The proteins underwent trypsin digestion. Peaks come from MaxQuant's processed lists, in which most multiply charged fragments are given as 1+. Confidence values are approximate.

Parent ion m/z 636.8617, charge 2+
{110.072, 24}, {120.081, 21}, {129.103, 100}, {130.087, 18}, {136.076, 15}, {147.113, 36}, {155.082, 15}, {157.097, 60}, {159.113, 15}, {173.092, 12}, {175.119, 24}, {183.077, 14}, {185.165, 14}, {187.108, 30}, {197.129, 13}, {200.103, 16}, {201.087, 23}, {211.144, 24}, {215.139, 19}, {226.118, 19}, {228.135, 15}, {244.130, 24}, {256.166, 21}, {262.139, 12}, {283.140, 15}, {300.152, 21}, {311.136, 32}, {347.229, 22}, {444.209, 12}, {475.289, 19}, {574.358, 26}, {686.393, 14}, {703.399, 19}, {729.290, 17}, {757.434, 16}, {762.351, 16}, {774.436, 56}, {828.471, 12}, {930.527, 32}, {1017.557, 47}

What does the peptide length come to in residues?
13 residues.

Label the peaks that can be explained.
147.113 is y1 +K, 347.229 is y3 +TV, 475.289 is y4 +Q, 574.358 is y5 +V, 703.399 is y6 +E, 774.436 is y7 +A, 930.527 is y9 +GV, 1017.557 is y10 +S, 157.097 is b2 +GV, 256.166 is b3 +V, 130.087 is y1-NH3, 129.103 is a2, 159.113 is internal VS-CO, 173.092 is internal AE-CO, 183.077 is internal AE-H2O, 187.108 is internal VS, 201.087 is internal AE, 226.118 is internal VSG-H2O, 228.135 is internal VQ, 244.130 is internal VSG

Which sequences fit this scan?
1. GVVSGVAEVQTVK (0.99)

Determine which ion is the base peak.
The signal at m/z 129.103 corresponds to a2, namely the first 2 residues (GV), charge 1+, minus CO.

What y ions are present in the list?
y1, y3, y4, y5, y6, y7, y9 and y10.

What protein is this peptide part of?
tRNA-t(6)A37 methylthiotransferase (LOC118272315, A0A2H1VNN1, Spodoptera frugiperda), residues 506 to 518.